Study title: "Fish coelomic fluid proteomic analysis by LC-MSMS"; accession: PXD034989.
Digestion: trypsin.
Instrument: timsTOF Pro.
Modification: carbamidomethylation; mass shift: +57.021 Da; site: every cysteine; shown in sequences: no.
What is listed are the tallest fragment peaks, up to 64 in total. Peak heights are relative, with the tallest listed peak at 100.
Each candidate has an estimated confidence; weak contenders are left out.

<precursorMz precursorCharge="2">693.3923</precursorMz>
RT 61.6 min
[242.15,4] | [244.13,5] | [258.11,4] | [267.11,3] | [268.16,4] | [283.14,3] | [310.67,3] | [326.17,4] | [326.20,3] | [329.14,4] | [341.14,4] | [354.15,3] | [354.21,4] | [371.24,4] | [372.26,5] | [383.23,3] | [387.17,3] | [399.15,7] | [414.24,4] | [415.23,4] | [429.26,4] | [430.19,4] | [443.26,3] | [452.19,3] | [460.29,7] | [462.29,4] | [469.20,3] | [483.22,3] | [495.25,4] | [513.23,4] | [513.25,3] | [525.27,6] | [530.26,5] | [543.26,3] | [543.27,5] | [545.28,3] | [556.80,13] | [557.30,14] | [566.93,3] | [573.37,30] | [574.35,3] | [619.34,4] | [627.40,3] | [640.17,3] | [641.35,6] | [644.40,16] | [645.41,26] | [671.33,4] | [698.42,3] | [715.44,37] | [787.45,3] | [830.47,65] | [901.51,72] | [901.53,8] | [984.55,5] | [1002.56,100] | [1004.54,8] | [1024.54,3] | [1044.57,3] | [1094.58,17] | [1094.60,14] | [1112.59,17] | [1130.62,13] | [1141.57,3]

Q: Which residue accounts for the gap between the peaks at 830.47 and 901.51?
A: The peaks are 71.04 apart, matching alanine (A) with residue mass 71.04.

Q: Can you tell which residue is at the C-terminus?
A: Arginine, R.

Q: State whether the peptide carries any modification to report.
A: No reportable modification.

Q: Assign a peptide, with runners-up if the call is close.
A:
* AAIQTADAALATLR (0.99)

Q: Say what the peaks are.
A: {"y4+": 460.29, "y5+ +L": 573.37, "y6+ +A": 644.40, "y7+ +A": 715.44, "y8+ +D": 830.47, "y9+ +A": 901.51, "y10+ +T": 1002.56, "y11+ +Q": 1130.62, "b7+": 671.33, "y3-H2O+": 371.24, "y4-NH3+": 443.26, "y7-NH3+": 698.42, "y10-H2O+": 984.55, "y11-H2O++": 556.80, "y11-NH3++": 557.30, "internal IQ": 242.15, "internal ADA": 258.11, "internal ADAA": 329.14}